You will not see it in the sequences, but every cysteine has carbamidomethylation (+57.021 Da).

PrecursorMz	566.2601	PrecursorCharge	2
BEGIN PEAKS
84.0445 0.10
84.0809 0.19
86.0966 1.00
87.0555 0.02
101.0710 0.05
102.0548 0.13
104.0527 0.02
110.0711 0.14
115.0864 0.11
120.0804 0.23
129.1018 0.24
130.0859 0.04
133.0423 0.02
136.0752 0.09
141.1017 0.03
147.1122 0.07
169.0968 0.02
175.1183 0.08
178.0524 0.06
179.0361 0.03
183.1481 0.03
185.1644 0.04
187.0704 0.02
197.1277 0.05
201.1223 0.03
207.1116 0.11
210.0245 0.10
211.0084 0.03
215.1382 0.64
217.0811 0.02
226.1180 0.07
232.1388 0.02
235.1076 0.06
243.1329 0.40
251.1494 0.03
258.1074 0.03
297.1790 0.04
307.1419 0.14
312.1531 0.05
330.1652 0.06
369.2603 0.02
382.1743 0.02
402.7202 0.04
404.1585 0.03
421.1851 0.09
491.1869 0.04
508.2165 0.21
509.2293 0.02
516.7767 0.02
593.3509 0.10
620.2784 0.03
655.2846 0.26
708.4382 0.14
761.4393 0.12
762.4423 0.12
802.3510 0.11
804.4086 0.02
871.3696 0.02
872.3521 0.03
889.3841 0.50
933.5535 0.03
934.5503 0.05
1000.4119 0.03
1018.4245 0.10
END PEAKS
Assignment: LESFFSNCK
Reliability: 0.99
Elemental formula: C50H74N12O16S; Monoisotopic mass: 1130.5066 Da; Explained intensity: 73%; Species: Mus musculus; Order not fixed by the main ion series: none
Fragment assignments: 86.0966 [imm. L/I], 215.1382 [a2], 889.3841 [y7], 243.1329 [b2], 655.2846 [y5], 129.1018 [y1-H2O], 120.0804 [imm. F], 508.2165 [y4], 84.0809 [imm. K-NH3], 307.1419 [y2], 102.0548 [imm. E], 207.1116 [internal SF-CO], 802.3510 [y6], 84.0445 [imm. E-H2O], 1018.4245 [y8], 421.1851 [y3], 147.1122 [y1], 330.1652 [b3], 235.1076 [internal SF], 312.1531 [b3-H2O], 491.1869 [y4-NH3], 130.0859 [y1-NH3], 1000.4119 [y8-H2O], 872.3521 [y7-NH3], 404.1585 [y3-NH3], 382.1743 [internal SFF], 217.0811 [internal ES], 871.3696 [y7-H2O], 87.0555 [imm. N], 133.0423 [imm. C(cam)]

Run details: The sample under study is from Mus musculus. Sample conditions: strain: E14TG2a embryonic stem cells; material: nuclear extract; genotype: 3xHA-E2F6 expressing; treatment: anti-HA immunoprecipitation. MS used: Q Exactive Plus.